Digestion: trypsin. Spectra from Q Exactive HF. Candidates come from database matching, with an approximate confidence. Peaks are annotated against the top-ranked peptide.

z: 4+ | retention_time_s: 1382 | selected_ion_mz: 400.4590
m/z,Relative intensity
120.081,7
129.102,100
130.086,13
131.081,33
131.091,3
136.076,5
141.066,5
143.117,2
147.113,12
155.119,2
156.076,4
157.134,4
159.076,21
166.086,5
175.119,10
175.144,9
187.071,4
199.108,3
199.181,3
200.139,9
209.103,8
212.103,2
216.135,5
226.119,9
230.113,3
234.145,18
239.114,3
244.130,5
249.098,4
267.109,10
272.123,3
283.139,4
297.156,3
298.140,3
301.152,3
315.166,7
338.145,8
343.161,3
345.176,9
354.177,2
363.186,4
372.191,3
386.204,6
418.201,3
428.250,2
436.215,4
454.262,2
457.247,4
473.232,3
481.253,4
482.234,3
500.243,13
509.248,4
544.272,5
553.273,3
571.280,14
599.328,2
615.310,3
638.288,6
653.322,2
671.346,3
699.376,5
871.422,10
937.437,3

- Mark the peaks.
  {"129.102": "y1-H2O", "130.086": "y1-NH3", "131.081": "a2", "131.091": "y1-NH3 isotope", "141.066": "b2-H2O", "147.113": "y1", "159.076": "b2", "187.071": "int DA", "200.139": "int AK", "209.103": "int AH", "212.103": "b3-H2O", "216.135": "y2-H2O", "230.113": "b3", "234.145": "y2", "239.114": "int HE-CO", "244.130": "int KD", "249.098": "int HE-H2O", "267.109": "int HE", "283.139": "b4-H2O", "301.152": "b4", "315.166": "int AKD", "338.145": "int AHE", "345.176": "y3-H2O", "363.186": "y3", "386.204": "int AAKD", "428.250": "int KDAL", "436.215": "y8 2+", "457.247": "y13 3+", "482.234": "y4-H2O", "500.243": "y4", "544.272": "b6", "553.273": "y5-H2O", "571.280": "y5", "615.310": "b7", "699.376": "y6", "871.422": "y8"}

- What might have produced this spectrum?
  ASAAKDALGDKAHESK
Confidence: 99%